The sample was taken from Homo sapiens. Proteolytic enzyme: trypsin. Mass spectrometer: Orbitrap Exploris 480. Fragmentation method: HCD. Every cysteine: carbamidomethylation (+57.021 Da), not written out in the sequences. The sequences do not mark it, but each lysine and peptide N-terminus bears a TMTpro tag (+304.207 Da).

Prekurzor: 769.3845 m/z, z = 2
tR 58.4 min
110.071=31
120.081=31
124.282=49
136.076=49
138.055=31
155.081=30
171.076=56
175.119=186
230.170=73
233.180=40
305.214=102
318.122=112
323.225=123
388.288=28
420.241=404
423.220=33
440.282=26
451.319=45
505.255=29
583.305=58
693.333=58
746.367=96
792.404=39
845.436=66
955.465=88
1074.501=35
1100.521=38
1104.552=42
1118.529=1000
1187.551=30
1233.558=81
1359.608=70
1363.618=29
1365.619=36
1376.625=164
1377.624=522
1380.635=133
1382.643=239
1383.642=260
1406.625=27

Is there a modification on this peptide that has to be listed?
No, there is none to report.

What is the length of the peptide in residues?
A total of 10 residues.

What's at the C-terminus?
R, arginine.

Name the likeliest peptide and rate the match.
DYYVSTAVCR - 99%

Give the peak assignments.
1118.529	y9
420.241	b1
175.119	y1
318.122	y2-NH3
305.214	tag ion
746.367	b3
955.465	y8
845.436	b4
583.305	b2
693.333	y6
136.076	imm Y
1104.552	b7
792.404	y7
1100.521	y9-H2O
505.255	y4

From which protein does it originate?
Secreted phosphoprotein 24 (SPP2, Q13103), residues 108 to 117.

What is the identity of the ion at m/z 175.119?
m/z 175.119 is y1: the last residue (R), charge 1+.

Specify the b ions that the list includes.
b1, b2, b3, b4 and b7.